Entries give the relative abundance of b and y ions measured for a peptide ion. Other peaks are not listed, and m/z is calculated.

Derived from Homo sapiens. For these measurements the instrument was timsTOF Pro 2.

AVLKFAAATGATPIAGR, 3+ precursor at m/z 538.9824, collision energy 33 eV
(257.161,0.25) (y5²⁺); (284.197,0.23) (b3); (303.178,0.15) (y3); (412.292,0.18) (b4); (416.262,0.46) (y4); (437.263,0.29) (b9²⁺); (513.314,1.00) (y5); (559.360,0.06) (b5);
(614.362,0.29) (y6); (630.397,0.30) (b6); (685.399,0.06) (y7); (701.434,0.21) (b7); (742.421,0.29) (y8); (772.472,0.05) (b8); (873.519,0.13) (b9); (914.505,0.13) (y10);
(1001.578,0.12) (b11)

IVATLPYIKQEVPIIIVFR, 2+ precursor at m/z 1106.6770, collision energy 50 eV
(322.187,0.39) (y2); (385.245,0.76) (b4); (498.329,0.65) (b5); (534.340,0.17) (y4); (647.424,0.15) (y5); (857.561,0.83) (y7); (871.529,1.00) (b8); (956.629,0.18) (y8);
(1085.672,0.17) (y9); (1213.730,0.21) (y10); (1341.825,0.32) (y11); (1355.793,0.20) (b12); (1454.909,0.17) (y12)

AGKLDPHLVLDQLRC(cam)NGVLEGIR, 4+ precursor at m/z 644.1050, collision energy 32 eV
(360.195,0.51) (b7²⁺); (370.245,0.17) (b4); (416.737,0.52) (b8²⁺); (485.272,0.71) (b5); (707.883,1.00) (y12²⁺); (719.383,0.36) (b7); (832.468,0.42) (b8); (1017.515,0.12) (y9)

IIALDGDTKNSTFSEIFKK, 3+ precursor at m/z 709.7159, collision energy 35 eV
(147.113,0.79) (y1); (227.175,0.26) (b2); (298.213,0.41) (b3); (376.221,0.49) (y6²⁺); (422.276,0.28) (y3); (535.360,0.36) (y4); (664.864,0.31) (y11²⁺); (715.388,0.62) (y12²⁺);
(751.435,0.62) (y6); (801.412,0.79) (y14²⁺); (858.926,0.45) (y15²⁺); (898.503,0.27) (y7); (915.468,0.29) (y16²⁺); (950.986,1.00) (y17²⁺); (999.551,0.12) (y8); (1007.528,0.12) (y18²⁺);
(1086.583,0.32) (y9); (1200.626,0.35) (y10); (1328.721,0.12) (y11)

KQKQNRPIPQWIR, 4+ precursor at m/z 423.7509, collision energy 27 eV
(257.161,0.57) (b2); (288.203,0.72) (y2); (314.182,0.19) (b5²⁺); (385.256,0.13) (b3); (392.233,0.34) (b6²⁺); (440.759,0.29) (b7²⁺); (474.282,0.99) (y3); (497.301,0.59) (b8²⁺);
(513.314,0.52) (b4); (545.828,0.48) (b9²⁺); (602.341,0.72) (y4); (609.857,0.54) (b10²⁺); (627.357,0.39) (b5); (654.370,1.00) (y10²⁺); (699.394,0.48) (y5); (993.595,0.64) (b8)

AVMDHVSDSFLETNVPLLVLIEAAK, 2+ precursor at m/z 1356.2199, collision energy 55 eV
(531.314,1.00) (y5); (644.398,1.00) (y6); (653.308,0.24) (b6); (969.634,0.32) (y9); (1066.687,0.24) (y10); (1202.551,0.24) (b11); (1380.846,0.56) (y13); (1509.889,0.63) (y14)

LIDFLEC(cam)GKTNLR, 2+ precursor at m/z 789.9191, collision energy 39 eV
(227.175,0.77) (b2); (288.203,0.59) (y2); (342.202,0.45) (b3); (402.246,0.62) (y3); (489.271,1.00) (b4); (503.294,0.29) (y4); (602.355,0.24) (b5); (688.410,0.40) (y6);
(731.397,0.59) (b6); (848.441,0.39) (y7); (977.483,0.58) (y8); (1076.544,0.09) (b9); (1090.567,0.39) (y9); (1352.663,0.20) (y11)

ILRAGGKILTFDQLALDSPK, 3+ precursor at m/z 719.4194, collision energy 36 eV
(244.166,1.00) (y2); (331.198,0.36) (y3); (348.729,0.16) (b7²⁺); (383.277,0.23) (b3); (405.271,0.90) (b8²⁺); (446.225,0.36) (y4); (461.813,0.25) (b9²⁺); (512.337,0.25) (b10²⁺);
(559.309,0.45) (y5); (568.357,0.15) (b6); (585.872,0.23) (b11²⁺); (630.346,0.70) (y6); (643.385,0.54) (b12²⁺); (696.452,0.08) (b7); (707.414,0.07) (b13²⁺); (743.430,0.19) (y7);
(763.956,0.09) (b14²⁺); (799.475,0.25) (b15²⁺); (809.536,0.10) (b8); (871.488,0.38) (y8); (887.491,0.09) (y17²⁺); (913.530,0.15) (b17²⁺); (922.620,0.49) (b9); (957.046,0.29) (b18²⁺);
(986.515,0.32) (y9); (1023.667,0.15) (b10); (1133.584,0.50) (y10); (1170.736,0.08) (b11); (1234.631,0.31) (y11); (1285.763,0.25) (b12); (1347.715,0.17) (y12)

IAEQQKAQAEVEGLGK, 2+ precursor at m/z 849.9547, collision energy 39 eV
(317.218,0.71) (y3); (374.240,0.68) (y4); (442.230,0.44) (b4); (503.282,0.41) (y5); (570.288,0.38) (b5); (602.351,0.73) (y6); (698.383,0.20) (b6); (731.393,0.68) (y7);
(802.430,0.67) (y8); (897.479,1.00) (b8); (930.489,0.15) (y9); (968.516,0.53) (b9); (1001.526,0.62) (y10); (1097.559,0.32) (b10); (1129.621,0.41) (y11); (1196.627,0.36) (b11);
(1325.670,0.44) (b12); (1382.691,0.15) (b13); (1385.738,0.17) (y13); (1495.775,0.44) (b14); (1514.781,0.15) (y14)